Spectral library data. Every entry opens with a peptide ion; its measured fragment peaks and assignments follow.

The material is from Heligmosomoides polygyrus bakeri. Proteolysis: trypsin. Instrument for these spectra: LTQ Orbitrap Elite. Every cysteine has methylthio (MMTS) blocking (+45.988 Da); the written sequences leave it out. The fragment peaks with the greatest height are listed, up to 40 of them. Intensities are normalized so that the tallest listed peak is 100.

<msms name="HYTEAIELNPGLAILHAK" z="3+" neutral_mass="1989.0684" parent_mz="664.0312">
<peaks>
  <Peak mz="102.054" intensity="13" assignment="E immonium"/>
  <Peak mz="110.071" intensity="13" assignment="H immonium"/>
  <Peak mz="120.080" intensity="7"/>
  <Peak mz="136.075" intensity="9" assignment="Y immonium"/>
  <Peak mz="155.081" intensity="12" assignment="int(PG)"/>
  <Peak mz="173.123" intensity="7"/>
  <Peak mz="218.150" intensity="8" assignment="y2"/>
  <Peak mz="228.133" intensity="14" assignment="int(LN)"/>
  <Peak mz="243.133" intensity="6" assignment="int(IE)"/>
  <Peak mz="249.156" intensity="15"/>
  <Peak mz="268.164" intensity="9" assignment="int(PGL)"/>
  <Peak mz="273.136" intensity="8" assignment="a2"/>
  <Peak mz="277.152" intensity="8"/>
  <Peak mz="301.130" intensity="18" assignment="b2"/>
  <Peak mz="339.187" intensity="12"/>
  <Peak mz="355.209" intensity="19" assignment="y3"/>
  <Peak mz="358.175" intensity="11" assignment="b6^2+"/>
  <Peak mz="422.696" intensity="17" assignment="b7^2+"/>
  <Peak mz="460.290" intensity="100" assignment="y9^2+"/>
  <Peak mz="468.293" intensity="14" assignment="y4"/>
  <Peak mz="517.311" intensity="7" assignment="y10^2+"/>
  <Peak mz="531.221" intensity="8" assignment="b4"/>
  <Peak mz="581.378" intensity="13" assignment="y5"/>
  <Peak mz="602.258" intensity="50" assignment="b5"/>
  <Peak mz="604.796" intensity="6"/>
  <Peak mz="652.416" intensity="31" assignment="y6"/>
  <Peak mz="658.357" intensity="12" assignment="p-NH3^3+"/>
  <Peak mz="687.348" intensity="6" assignment="a6"/>
  <Peak mz="702.431" intensity="9"/>
  <Peak mz="715.342" intensity="49" assignment="b6"/>
  <Peak mz="765.500" intensity="15" assignment="y7"/>
  <Peak mz="773.466" intensity="8"/>
  <Peak mz="822.521" intensity="29" assignment="y8"/>
  <Peak mz="844.384" intensity="93" assignment="b7"/>
  <Peak mz="919.574" intensity="96" assignment="y9"/>
  <Peak mz="957.468" intensity="30" assignment="b8"/>
  <Peak mz="1033.616" intensity="16" assignment="y10"/>
  <Peak mz="1044.585" intensity="9"/>
  <Peak mz="1051.422" intensity="11"/>
  <Peak mz="1071.510" intensity="25" assignment="b9"/>
</peaks>
</msms>
Probability: 0.99

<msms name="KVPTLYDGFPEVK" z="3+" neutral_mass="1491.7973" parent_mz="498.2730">
<peaks>
  <Peak mz="110.070" intensity="7"/>
  <Peak mz="120.080" intensity="58" assignment="F immonium"/>
  <Peak mz="129.101" intensity="29" assignment="y1-H2O"/>
  <Peak mz="136.075" intensity="100" assignment="Y immonium"/>
  <Peak mz="147.110" intensity="13"/>
  <Peak mz="169.133" intensity="11"/>
  <Peak mz="171.139" intensity="17"/>
  <Peak mz="199.121" intensity="9"/>
  <Peak mz="209.061" intensity="9"/>
  <Peak mz="227.109" intensity="25"/>
  <Peak mz="233.161" intensity="40"/>
  <Peak mz="235.122" intensity="16"/>
  <Peak mz="236.642" intensity="9" assignment="y4^2+"/>
  <Peak mz="246.181" intensity="20" assignment="y2"/>
  <Peak mz="251.083" intensity="11"/>
  <Peak mz="279.099" intensity="11" assignment="int(YD)"/>
  <Peak mz="292.222" intensity="12"/>
  <Peak mz="294.181" intensity="13" assignment="int(PTL-H2O)"/>
  <Peak mz="310.224" intensity="13"/>
  <Peak mz="312.193" intensity="29" assignment="int(PTL)"/>
  <Peak mz="326.184" intensity="17"/>
  <Peak mz="356.166" intensity="13"/>
  <Peak mz="395.265" intensity="9"/>
  <Peak mz="404.675" intensity="15"/>
  <Peak mz="408.261" intensity="9" assignment="b4-H2O"/>
  <Peak mz="426.271" intensity="17" assignment="b4"/>
  <Peak mz="448.745" intensity="17"/>
  <Peak mz="472.277" intensity="92" assignment="y4"/>
  <Peak mz="511.361" intensity="20" assignment="a5"/>
  <Peak mz="522.331" intensity="10" assignment="b5-NH3"/>
  <Peak mz="539.353" intensity="41" assignment="b5"/>
  <Peak mz="590.284" intensity="10" assignment="int(PTLYD)"/>
  <Peak mz="676.367" intensity="39" assignment="y6"/>
  <Peak mz="711.321" intensity="16"/>
  <Peak mz="735.379" intensity="68"/>
  <Peak mz="759.426" intensity="14"/>
  <Peak mz="791.394" intensity="57" assignment="y7"/>
  <Peak mz="797.426" intensity="10"/>
  <Peak mz="874.467" intensity="12" assignment="b8"/>
  <Peak mz="954.457" intensity="16" assignment="y8"/>
</peaks>
</msms>
Probability: 0.99

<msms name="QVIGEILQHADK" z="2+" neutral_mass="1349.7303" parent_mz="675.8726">
<peaks>
  <Peak mz="101.070" intensity="2" assignment="a1"/>
  <Peak mz="110.070" intensity="4" assignment="H immonium"/>
  <Peak mz="120.080" intensity="2"/>
  <Peak mz="129.101" intensity="3" assignment="y1-H2O"/>
  <Peak mz="136.075" intensity="2"/>
  <Peak mz="147.112" intensity="4" assignment="y1"/>
  <Peak mz="160.042" intensity="2"/>
  <Peak mz="171.130" intensity="4"/>
  <Peak mz="183.112" intensity="13"/>
  <Peak mz="187.071" intensity="4" assignment="int(GE)"/>
  <Peak mz="200.139" intensity="54" assignment="a2"/>
  <Peak mz="210.123" intensity="14" assignment="b2-H2O"/>
  <Peak mz="228.134" intensity="39" assignment="b2"/>
  <Peak mz="251.068" intensity="2"/>
  <Peak mz="256.166" intensity="2"/>
  <Peak mz="262.140" intensity="6" assignment="y2"/>
  <Peak mz="269.161" intensity="2"/>
  <Peak mz="296.196" intensity="3"/>
  <Peak mz="300.155" intensity="9" assignment="int(IGE)"/>
  <Peak mz="311.136" intensity="5"/>
  <Peak mz="324.184" intensity="5"/>
  <Peak mz="333.177" intensity="7" assignment="y3"/>
  <Peak mz="341.218" intensity="7" assignment="b3"/>
  <Peak mz="381.221" intensity="8"/>
  <Peak mz="409.245" intensity="5"/>
  <Peak mz="413.240" intensity="3" assignment="int(IGEI)"/>
  <Peak mz="470.236" intensity="16" assignment="y4"/>
  <Peak mz="505.768" intensity="12" assignment="y9^2+"/>
  <Peak mz="510.257" intensity="7" assignment="b5-NH3"/>
  <Peak mz="562.310" intensity="19" assignment="y10^2+"/>
  <Peak mz="593.816" intensity="6" assignment="b11-H2O^2+"/>
  <Peak mz="598.296" intensity="10" assignment="y5"/>
  <Peak mz="657.860" intensity="6"/>
  <Peak mz="666.866" intensity="100" assignment="p-H2O^2+"/>
  <Peak mz="711.379" intensity="19" assignment="y6"/>
  <Peak mz="824.464" intensity="17" assignment="y7"/>
  <Peak mz="953.506" intensity="8" assignment="y8"/>
  <Peak mz="992.515" intensity="4" assignment="y9-H2O"/>
  <Peak mz="1010.527" intensity="53" assignment="y9"/>
  <Peak mz="1123.610" intensity="53" assignment="y10"/>
</peaks>
</msms>
Probability: 0.99